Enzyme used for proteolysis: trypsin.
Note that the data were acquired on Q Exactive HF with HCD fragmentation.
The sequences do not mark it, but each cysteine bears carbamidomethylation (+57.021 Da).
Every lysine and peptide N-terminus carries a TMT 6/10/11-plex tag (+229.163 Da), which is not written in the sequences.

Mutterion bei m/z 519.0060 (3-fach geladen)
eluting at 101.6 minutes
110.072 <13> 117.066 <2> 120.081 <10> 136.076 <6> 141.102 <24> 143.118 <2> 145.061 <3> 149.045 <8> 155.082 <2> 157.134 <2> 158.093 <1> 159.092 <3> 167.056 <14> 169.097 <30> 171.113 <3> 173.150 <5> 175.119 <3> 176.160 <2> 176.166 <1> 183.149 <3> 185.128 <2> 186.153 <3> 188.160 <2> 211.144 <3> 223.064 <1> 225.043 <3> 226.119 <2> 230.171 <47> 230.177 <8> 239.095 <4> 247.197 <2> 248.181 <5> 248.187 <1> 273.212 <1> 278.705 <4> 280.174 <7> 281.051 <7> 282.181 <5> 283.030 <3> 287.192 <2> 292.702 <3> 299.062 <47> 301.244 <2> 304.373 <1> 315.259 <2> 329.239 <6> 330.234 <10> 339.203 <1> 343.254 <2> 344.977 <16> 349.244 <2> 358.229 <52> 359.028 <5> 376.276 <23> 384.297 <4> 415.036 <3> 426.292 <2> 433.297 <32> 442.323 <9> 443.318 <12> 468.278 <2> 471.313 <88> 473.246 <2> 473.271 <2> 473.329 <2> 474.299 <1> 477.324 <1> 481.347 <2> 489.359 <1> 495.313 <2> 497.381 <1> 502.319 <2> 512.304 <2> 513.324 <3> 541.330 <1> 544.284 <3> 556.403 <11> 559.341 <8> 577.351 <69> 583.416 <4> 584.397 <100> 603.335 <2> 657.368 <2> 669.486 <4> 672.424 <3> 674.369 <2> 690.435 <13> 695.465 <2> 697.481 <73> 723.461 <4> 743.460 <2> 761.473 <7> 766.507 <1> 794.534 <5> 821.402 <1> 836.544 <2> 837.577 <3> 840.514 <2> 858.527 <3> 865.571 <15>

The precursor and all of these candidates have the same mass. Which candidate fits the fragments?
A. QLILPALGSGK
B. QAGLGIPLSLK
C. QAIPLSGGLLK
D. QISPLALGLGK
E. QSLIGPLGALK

QLILPALGSGK, choice A.

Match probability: 0.99
Explained peaks: y1 376.276 | y2 433.297 | y4 577.351 | y5 690.435 | y6 761.473 | y7 858.527 | b1 358.229 | b2 471.313 | b3 584.397 | b4 697.481 | b5 794.534 | b6 865.571 | y3-H2O 502.319 | y4-H2O 559.341 | y4-H2O++ 280.174 | y5-H2O 672.424 | y6-H2O 743.460 | y7-H2O 840.514 | a1 330.234 | a2 443.318 | a3 556.403 | a4 669.486 | a6 837.577 | p-NH3+++ 513.324 | int. GS-CO 117.066 | int. PA-CO 141.102 | int. LG-CO 143.118 | int. GS 145.061 | int. AL-CO 157.134 | int. PA 169.097 | int. LG 171.113 | int. LP-CO 183.149 | int. AL 185.128 | int. LP 211.144 | int. LPA 282.181 | int. PALG 339.203 | cleaved tag 230.171